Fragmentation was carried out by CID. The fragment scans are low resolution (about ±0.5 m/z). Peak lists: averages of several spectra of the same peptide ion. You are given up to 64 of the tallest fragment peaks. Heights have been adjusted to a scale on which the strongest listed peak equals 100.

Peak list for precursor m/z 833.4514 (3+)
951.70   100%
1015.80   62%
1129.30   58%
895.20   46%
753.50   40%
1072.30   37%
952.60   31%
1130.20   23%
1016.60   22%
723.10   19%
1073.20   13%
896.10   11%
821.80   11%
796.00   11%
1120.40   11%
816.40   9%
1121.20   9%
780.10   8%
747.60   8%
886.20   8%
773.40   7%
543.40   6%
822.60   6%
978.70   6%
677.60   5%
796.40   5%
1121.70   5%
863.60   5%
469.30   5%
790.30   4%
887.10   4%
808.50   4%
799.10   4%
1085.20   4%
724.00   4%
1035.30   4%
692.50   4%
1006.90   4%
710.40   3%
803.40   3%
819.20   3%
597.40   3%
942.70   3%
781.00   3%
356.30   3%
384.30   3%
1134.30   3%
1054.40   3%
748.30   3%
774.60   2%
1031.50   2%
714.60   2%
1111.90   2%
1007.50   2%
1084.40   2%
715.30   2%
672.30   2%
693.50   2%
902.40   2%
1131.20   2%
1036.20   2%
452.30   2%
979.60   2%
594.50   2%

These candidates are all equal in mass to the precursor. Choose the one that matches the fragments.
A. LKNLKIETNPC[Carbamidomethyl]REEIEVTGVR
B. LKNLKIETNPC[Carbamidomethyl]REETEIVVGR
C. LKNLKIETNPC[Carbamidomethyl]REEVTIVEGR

Answer: B, LKNLKIETNPC[Carbamidomethyl]REETEIVVGR.

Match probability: 99%
Ion assignments: 356.30 [b3]; 469.30 [b4]; 543.40 [y5]; 597.40 [b5]; 672.30 [y6]; 692.50 [b6-H2O]; 710.40 [b6]; 723.10 [y12 2+]; 753.50 [y19 3+]; 773.40 [y7]; 774.60 [y7 M+1]; 780.10 [y13 2+]; 796.00 [y20 3+]; 799.10 [b13 2+]; 863.60 [b14 2+]; 895.20 [y15 2+]; 902.40 [y8]; 951.70 [y16 2+]; 978.70 [b16 2+]; 1015.80 [y17 2+]; 1031.50 [y9]; 1072.30 [y18 2+]; 1120.40 [y19-H2O 2+ or y19-NH3 2+]; 1129.30 [y19 2+]; 1134.30 [b19 2+]